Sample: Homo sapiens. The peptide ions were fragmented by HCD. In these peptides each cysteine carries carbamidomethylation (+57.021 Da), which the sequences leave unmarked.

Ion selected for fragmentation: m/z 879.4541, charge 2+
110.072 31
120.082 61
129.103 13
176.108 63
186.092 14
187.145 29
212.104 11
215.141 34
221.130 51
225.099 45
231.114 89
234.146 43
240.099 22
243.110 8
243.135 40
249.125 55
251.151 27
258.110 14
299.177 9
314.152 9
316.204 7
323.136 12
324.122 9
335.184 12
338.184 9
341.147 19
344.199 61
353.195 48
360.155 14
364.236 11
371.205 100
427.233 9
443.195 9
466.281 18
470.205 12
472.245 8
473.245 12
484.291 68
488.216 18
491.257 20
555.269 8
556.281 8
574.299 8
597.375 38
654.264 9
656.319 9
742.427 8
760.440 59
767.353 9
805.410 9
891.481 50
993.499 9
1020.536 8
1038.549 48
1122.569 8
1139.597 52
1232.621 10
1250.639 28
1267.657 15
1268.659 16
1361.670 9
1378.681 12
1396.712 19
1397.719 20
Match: FTIEQTFMYIIHSK
Assignment confidence: 99%
Also possible: none found
Mods: none; Molecular formula: C83H124N18O22S; Precursor error: +4.4 ppm; Explained intensity: 81%; Protein: Zinc finger and BTB domain-containing protein 39 (ZBTB39, O15060); Species: Homo sapiens
Fragment ions: 234.146 is y2 | 371.205 is y3 | 484.291 is y4 | 597.375 is y5 | 760.440 is y6 | 891.481 is y7 | 1038.549 is y8 | 1139.597 is y9 | 1267.657 is y10 | 1396.712 is y11 | 249.125 is b2 | 491.257 is b4 | 129.103 is y1-H2O | 353.195 is y3-H2O | 466.281 is y4-H2O | 742.427 is y6-H2O | 1020.536 is y8-H2O | 1122.569 is y9-NH3 | 1250.639 is y10-NH3 | 1378.681 is y11-H2O | 231.114 is b2-H2O | 344.199 is b3-H2O | 473.245 is b4-H2O | 221.130 is a2 | 187.145 is int. TI-CO | 215.141 is int. TI | 225.099 is int. HS | 240.099 is int. EQ-H2O | 243.135 is int. IE | 251.151 is int. IH | 258.110 is int. EQ | 338.184 is int. IHS | 364.236 is int. IIH | 472.245 is int. TIEQ | 555.269 is int. FMYI | 110.072 is immonium H | 120.082 is immonium F | 1268.659 is y10 iso1 | 1397.719 is y11 iso1